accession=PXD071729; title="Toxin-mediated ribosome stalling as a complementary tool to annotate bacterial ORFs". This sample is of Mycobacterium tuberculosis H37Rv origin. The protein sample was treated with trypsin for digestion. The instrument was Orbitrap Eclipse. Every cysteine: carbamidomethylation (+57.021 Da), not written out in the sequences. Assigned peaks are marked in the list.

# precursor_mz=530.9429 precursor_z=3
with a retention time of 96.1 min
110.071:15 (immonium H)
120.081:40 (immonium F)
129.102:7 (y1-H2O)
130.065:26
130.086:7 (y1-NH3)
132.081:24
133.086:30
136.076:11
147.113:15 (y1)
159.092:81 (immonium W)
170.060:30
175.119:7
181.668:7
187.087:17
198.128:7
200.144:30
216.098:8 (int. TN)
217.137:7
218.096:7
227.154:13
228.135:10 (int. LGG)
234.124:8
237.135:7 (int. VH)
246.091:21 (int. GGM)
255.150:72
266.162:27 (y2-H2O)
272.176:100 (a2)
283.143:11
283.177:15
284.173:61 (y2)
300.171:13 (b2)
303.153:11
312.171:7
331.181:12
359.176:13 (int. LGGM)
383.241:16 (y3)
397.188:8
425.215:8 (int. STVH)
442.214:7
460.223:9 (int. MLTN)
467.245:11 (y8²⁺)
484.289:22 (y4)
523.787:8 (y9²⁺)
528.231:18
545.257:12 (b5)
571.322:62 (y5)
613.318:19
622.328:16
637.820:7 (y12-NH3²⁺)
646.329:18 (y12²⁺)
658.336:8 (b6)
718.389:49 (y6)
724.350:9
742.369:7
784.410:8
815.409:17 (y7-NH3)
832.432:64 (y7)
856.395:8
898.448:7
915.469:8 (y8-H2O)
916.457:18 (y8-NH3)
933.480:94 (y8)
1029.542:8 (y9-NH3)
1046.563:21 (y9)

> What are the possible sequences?
WLGGMLTNFSTVHK
P(correct): 99%

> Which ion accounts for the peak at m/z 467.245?
The peak at m/z 467.245 is y8²⁺: the last 8 residues (TNFSTVHK), charge 2+.

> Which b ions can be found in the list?
b2, b5 and b6.